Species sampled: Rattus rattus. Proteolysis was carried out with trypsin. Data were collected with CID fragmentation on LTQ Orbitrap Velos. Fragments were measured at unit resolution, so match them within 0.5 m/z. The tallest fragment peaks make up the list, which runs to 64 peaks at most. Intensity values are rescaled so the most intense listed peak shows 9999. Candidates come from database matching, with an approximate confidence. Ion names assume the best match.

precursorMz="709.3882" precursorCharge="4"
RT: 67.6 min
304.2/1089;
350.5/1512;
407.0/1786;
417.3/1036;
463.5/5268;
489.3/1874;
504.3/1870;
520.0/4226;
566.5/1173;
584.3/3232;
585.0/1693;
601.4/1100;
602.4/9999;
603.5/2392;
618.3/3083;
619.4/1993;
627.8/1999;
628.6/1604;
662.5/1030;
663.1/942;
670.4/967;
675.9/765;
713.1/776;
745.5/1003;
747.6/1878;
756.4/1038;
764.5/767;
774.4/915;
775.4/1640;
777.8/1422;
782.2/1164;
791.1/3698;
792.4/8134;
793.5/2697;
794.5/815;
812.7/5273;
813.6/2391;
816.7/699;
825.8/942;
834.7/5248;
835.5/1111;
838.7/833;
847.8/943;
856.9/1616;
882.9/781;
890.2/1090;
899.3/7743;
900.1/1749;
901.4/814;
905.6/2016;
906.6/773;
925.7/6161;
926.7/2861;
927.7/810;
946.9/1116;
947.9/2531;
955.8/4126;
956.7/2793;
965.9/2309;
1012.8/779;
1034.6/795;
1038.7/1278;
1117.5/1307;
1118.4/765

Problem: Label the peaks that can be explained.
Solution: 304.2 (y2); 417.3 (y3); 463.5 (b6²⁺); 489.3 (b2); 504.3 (y4); 520.0 (b7²⁺); 602.4 (b3); 603.5 (b3 iso1); 618.3 (y5); 747.6 (y14²⁺); 774.4 (y7-H2O); 791.1 (y15²⁺); 792.4 (y7); 793.5 (y7 iso1); 812.7 (b5); 813.6 (b5 iso1); 834.7 (y16²⁺); 899.3 (y17²⁺); 901.4 (b15²⁺); 905.6 (y8); 906.6 (y8 iso1); 925.7 (b6); 926.7 (b6 iso1); 955.8 (y18²⁺); 965.9 (b16²⁺); 1034.6 (y9); 1038.7 (b7)

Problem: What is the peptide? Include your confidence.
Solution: (itraq8)-ALLPLLLESSTESAAEISSNSLER (99%)

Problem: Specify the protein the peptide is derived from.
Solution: E3 ubiquitin-protein ligase UBR4 (Ubr4, Q2TL32, Rattus norvegicus), residues 1314 to 1337; the same sequence is also encoded elsewhere (other genes: 1).

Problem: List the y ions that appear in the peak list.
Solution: y2, y3, y4, y5, y7, y8, y9, y14, y15, y16, y17 and y18.

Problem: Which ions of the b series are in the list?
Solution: b2, b3, b5, b6, b7, b15 and b16.